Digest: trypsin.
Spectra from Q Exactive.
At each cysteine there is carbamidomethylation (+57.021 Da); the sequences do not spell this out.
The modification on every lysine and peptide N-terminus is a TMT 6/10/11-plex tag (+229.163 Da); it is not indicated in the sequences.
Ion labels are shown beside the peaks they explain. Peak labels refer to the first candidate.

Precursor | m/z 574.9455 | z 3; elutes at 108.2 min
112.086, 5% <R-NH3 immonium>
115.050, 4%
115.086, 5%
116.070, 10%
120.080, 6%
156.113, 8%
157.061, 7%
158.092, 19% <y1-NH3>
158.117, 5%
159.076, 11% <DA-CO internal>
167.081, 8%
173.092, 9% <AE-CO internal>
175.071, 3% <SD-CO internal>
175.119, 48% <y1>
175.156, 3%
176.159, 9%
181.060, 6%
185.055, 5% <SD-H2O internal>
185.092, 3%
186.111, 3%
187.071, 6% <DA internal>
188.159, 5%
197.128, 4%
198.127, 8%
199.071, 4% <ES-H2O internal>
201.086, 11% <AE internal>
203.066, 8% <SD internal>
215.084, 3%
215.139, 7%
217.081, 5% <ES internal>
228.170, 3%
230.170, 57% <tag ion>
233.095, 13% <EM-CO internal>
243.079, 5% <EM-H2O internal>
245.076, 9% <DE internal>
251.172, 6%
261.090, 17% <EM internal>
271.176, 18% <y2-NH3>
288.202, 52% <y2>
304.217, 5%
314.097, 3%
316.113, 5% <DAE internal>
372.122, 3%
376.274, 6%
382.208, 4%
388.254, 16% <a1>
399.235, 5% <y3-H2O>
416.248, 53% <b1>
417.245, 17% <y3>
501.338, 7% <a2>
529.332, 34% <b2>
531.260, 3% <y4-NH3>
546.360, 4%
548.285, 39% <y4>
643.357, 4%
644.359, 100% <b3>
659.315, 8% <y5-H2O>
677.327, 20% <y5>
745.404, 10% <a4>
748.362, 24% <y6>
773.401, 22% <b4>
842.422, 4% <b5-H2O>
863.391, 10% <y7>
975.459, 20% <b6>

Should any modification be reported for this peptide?
Modifications to report: none.

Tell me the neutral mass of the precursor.
Neutral mass: 1721.815 Da; formula: (m/z − 1.00728) × 3.

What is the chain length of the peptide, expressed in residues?
Peptide length = 12 residues.

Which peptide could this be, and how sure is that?
WLDESDAEMELR
Assignment confidence: very strong, 99%